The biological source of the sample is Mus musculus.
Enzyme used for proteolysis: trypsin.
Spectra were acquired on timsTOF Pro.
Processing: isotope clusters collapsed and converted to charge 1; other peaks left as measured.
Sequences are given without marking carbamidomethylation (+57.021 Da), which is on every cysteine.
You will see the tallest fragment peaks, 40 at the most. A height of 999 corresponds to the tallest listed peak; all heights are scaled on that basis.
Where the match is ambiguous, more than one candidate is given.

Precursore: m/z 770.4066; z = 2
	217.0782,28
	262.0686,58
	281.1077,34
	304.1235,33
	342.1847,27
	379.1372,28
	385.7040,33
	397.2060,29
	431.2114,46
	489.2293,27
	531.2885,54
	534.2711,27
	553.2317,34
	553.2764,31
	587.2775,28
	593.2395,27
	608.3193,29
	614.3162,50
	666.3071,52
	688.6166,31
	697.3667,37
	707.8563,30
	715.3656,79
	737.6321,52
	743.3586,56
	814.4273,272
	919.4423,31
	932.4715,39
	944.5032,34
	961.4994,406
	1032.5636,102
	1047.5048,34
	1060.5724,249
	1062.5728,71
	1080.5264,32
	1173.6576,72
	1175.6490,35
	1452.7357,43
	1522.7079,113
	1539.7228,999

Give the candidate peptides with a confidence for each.
KLEQDTVFVLANY
Estimated confidence: 0.99

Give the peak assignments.
b(8) (961.4994); b(7) (814.4273); b(9) (1060.5724); b(6) (715.3656); b(10) (1173.6576); b(5) (614.3162)

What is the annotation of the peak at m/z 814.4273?
m/z 814.4273 = b(7); the first 7 residues (KLEQDTV), charge 1+.

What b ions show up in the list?
b5, b6, b7, b8, b9 and b10.

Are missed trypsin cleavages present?
After K1; 1 in total.